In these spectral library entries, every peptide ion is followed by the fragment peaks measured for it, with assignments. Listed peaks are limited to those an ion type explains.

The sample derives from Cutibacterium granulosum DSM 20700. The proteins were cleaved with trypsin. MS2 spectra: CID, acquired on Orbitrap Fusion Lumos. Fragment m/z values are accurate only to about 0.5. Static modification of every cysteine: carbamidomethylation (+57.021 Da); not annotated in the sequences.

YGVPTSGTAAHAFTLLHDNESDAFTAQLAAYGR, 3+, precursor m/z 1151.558
{395.22, 16}(y3)  {466.25, 23}(y4)  {537.34, 24}(y5)  {650.46, 22}(y6)
{778.43, 23}(y7)  {794.41, 21}(b16++)  {849.63, 31}(y8)  {863.04, 15}(b17++)
{933.50, 37}(y17++ or y9-NH3)  {950.57, 100}(y9)  {951.61, 27}(y9 13C)  {1042.30, 17}(b20++)
{1078.48, 18}(y31+++)  {1168.73, 49}(y11)  {1252.38, 32}(b24++)  {1260.62, 15}(b13)
{1274.92, 19}(y23++)  {1283.94, 15}(y12)  {1329.38, 16}(b26-H2O++)  {1338.58, 19}(b26++)
{1345.68, 25}(y25++)  {1370.69, 30}(y13)  {1468.39, 15}(y28++)  {1499.89, 24}(y14)
{1567.70, 67}(y30++)  {1587.98, 30}(b16)
Match probability: 99%

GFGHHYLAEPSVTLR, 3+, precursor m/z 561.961
{336.87, 70}(y6++)  {389.31, 15}(y3)  {390.27, 6}(y3 13C)  {399.28, 6}(b4)
{406.83, 17}(b7++)  {442.38, 16}(b8++)  {488.28, 12}(y4)  {489.36, 5}(y4 13C)
{506.91, 95}(b9++)  {536.25, 5}(b5)  {575.42, 19}(y5)  {576.45, 5}(y5 13C)
{672.43, 100}(y6)  {673.48, 43}(y6 13C)  {801.53, 11}(y7)  {812.39, 7}(b7)
{813.32, 4}(b7 13C)  {872.58, 14}(y8)  {873.57, 6}(y8 13C)  {883.49, 6}(b8)
{1012.53, 34}(b9)  {1013.45, 18}(b9 13C)
Match probability: 99%